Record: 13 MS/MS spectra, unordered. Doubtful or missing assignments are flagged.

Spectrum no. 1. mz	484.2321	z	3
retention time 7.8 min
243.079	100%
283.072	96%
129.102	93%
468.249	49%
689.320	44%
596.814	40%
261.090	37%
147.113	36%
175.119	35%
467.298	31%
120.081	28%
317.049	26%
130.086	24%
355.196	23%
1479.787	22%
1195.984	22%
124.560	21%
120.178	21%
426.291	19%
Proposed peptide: no confident match

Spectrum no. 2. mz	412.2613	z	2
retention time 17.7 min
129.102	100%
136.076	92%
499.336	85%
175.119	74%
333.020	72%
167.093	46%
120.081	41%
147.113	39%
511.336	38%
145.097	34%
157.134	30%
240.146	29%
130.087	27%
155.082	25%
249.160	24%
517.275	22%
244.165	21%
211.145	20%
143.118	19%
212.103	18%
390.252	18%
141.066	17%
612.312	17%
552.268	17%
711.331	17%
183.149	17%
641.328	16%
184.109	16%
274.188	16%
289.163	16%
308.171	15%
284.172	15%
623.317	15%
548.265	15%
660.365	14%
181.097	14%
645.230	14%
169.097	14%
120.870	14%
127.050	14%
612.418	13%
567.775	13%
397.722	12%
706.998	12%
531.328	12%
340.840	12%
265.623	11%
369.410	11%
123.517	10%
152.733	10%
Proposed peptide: none found

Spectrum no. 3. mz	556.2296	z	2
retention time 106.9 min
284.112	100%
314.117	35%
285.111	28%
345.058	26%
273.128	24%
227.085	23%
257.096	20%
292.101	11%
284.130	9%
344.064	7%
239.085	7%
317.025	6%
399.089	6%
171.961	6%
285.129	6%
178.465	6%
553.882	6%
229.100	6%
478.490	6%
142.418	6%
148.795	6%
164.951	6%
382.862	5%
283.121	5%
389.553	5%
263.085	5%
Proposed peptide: unidentified

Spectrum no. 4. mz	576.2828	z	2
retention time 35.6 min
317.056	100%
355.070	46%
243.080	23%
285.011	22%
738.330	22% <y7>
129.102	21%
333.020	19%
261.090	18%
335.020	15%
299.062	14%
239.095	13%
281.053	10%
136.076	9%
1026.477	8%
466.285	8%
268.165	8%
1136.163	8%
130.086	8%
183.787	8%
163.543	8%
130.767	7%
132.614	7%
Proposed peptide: KERNSSGM[Oxidation]AR, about even, 60%

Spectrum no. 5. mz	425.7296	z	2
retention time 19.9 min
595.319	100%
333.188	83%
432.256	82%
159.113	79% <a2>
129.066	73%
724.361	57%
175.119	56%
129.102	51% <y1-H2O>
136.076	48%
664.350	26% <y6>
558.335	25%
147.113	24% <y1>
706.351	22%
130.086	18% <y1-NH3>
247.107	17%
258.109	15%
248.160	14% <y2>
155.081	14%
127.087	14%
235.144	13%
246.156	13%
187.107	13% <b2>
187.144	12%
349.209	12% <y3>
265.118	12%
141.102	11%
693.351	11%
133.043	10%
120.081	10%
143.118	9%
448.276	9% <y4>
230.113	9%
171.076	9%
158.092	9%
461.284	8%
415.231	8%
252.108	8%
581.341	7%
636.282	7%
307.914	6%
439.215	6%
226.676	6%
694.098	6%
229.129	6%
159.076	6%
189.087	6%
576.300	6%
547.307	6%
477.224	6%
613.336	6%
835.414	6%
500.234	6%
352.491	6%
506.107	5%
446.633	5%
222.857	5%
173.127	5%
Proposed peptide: SVTDVTTK, highly likely, 85%

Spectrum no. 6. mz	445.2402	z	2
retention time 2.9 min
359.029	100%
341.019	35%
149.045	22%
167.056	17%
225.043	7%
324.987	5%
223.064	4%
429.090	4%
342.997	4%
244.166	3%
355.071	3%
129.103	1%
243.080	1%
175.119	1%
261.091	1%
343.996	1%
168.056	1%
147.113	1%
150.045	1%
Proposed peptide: no confident match

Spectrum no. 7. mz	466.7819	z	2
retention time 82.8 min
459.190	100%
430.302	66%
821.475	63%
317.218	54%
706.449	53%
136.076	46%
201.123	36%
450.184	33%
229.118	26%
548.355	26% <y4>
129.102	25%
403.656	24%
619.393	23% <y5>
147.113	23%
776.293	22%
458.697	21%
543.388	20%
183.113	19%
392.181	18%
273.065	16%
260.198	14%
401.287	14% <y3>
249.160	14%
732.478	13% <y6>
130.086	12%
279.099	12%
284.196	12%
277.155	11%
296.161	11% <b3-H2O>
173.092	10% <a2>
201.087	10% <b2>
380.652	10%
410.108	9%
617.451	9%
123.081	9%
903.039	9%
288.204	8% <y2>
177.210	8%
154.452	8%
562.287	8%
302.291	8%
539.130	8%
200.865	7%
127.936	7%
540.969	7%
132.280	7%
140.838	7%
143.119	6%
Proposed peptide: EALAFIIR, highly likely, 85%

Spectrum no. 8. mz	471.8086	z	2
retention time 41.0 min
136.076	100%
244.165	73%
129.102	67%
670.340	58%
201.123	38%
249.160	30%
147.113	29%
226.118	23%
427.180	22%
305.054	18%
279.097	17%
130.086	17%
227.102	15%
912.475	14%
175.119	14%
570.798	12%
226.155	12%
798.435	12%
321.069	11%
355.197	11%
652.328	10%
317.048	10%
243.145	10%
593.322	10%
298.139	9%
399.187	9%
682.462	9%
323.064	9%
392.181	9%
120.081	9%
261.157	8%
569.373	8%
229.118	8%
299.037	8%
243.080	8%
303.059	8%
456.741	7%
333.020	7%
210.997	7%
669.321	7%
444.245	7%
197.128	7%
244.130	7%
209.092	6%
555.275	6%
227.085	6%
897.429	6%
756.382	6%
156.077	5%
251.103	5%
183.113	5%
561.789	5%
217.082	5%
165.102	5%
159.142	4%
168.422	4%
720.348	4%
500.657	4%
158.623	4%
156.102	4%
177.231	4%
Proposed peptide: none found

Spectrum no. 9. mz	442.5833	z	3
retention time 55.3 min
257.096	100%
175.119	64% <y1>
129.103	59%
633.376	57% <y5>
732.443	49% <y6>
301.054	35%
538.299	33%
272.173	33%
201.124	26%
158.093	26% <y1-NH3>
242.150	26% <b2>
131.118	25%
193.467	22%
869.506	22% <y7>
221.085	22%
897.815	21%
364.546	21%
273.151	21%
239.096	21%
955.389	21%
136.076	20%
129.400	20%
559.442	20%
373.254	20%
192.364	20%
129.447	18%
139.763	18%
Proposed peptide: LQTNHVTMLLR, highly likely, 95%

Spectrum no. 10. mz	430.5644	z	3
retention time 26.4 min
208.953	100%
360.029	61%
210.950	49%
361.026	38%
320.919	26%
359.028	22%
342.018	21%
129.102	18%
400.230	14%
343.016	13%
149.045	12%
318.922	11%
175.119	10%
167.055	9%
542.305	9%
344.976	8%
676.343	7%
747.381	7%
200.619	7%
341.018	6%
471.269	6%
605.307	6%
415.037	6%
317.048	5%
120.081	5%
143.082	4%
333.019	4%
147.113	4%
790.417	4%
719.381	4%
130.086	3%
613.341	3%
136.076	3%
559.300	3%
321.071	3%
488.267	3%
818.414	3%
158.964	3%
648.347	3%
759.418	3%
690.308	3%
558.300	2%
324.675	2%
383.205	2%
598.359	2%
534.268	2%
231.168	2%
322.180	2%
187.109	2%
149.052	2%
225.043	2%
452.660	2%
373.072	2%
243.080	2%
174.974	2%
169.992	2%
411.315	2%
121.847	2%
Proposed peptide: not identified

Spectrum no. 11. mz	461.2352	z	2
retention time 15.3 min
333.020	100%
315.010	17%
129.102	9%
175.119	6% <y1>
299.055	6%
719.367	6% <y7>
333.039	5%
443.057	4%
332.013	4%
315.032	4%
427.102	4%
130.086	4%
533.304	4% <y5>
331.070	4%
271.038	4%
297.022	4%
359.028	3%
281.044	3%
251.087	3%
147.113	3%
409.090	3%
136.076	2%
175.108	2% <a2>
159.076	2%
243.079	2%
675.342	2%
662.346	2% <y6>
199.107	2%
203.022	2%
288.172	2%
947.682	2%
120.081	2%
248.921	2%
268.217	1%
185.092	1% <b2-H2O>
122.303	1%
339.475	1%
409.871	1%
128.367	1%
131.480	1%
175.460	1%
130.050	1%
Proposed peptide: TTGEGTSLR, highly likely, 85%

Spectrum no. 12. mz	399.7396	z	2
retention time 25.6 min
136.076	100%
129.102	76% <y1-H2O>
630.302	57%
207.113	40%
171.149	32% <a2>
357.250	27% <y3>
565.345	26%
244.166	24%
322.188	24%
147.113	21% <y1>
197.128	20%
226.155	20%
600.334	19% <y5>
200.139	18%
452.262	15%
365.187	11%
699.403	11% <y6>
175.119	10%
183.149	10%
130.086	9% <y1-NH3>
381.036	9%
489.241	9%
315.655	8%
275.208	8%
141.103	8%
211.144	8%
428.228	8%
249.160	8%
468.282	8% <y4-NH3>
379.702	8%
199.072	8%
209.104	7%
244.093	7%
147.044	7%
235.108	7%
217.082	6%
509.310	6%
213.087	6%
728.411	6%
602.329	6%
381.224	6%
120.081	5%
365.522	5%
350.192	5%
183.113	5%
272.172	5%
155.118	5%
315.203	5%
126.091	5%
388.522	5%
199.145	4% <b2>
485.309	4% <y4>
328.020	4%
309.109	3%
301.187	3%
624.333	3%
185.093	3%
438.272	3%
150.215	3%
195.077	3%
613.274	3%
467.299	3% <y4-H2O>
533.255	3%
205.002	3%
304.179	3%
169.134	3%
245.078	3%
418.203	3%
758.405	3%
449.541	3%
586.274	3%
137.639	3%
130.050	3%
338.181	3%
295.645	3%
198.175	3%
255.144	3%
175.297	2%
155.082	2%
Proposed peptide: VVDQPLK, more likely than not, 80%

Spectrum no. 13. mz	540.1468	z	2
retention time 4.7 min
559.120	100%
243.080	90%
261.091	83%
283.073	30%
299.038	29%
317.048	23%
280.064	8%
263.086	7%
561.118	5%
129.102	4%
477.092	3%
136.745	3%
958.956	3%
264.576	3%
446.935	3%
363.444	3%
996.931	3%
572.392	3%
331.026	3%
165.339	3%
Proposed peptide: unknown

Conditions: This one is from Homo sapiens. Experimental condition: strain: LNCaP; material: nuclear lysate. Proteins were cut into peptides with trypsin. The fragmentation method was HCD, and the measurements were made on Orbitrap Exploris 480.